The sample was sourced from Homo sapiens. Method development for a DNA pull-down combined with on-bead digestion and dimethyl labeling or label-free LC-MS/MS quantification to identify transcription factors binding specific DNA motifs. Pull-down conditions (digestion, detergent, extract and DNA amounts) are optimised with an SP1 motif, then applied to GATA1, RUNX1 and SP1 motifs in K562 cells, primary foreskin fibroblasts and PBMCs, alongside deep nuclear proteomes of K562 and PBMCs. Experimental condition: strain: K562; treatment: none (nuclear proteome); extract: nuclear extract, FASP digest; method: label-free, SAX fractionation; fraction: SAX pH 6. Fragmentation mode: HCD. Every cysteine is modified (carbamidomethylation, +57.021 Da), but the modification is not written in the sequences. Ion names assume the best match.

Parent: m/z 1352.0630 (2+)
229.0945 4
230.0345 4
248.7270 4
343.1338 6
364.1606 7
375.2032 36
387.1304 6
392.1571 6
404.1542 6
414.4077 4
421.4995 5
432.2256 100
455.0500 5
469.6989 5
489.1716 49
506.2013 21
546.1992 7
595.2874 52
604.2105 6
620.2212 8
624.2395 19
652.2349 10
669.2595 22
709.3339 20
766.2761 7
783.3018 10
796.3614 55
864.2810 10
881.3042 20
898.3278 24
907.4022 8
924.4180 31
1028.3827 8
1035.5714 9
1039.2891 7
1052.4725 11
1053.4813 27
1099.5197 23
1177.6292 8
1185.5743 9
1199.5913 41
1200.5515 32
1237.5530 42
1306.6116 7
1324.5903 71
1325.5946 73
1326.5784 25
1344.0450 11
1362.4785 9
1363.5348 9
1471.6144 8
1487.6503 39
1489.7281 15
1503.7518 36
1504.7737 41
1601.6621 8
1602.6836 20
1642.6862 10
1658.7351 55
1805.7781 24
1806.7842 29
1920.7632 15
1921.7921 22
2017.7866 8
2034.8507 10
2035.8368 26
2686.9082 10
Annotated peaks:
375.2032  y(3) +PMK
432.2256  y(4) +G
595.2874  y(5) +Y
709.3339  y(6) +N
796.3614  y(7) +S
924.4180  y(8) +Q
1052.4725  y(9) +Q
1237.5530  y(11) +GQ
1324.5903  y(12) +S
1487.6503  y(13) +Y
1805.7781  y(16) +FGN
2034.8507  y(18) +ND
392.1571  b(5)
506.2013  b(6) +N
669.2595  b(7) +Y
783.3018  b(8) +N
898.3278  b(9) +D
907.4022  y(8)-NH3
489.1716  b(6)-NH3
652.2349  b(7)-NH3
766.2761  b(8)-NH3
881.3042  b(9)-NH3
364.1606  a(5)
1325.5946  y(12) isotope
1806.7842  y(16) isotope
Peptide call: YGGGGNYNDFGNYSGQQQSNYGPMK - confident, 99%
Modifications: none | Chemical formula: C116H159N33O41S | Intensity explained: 57% | Bonds covered: 15 of 24 | From protein: Heterogeneous nuclear ribonucleoprotein A3 (HNRNPA3, P51991) | Organism: Homo sapiens | Observed mass: 2702.111 Da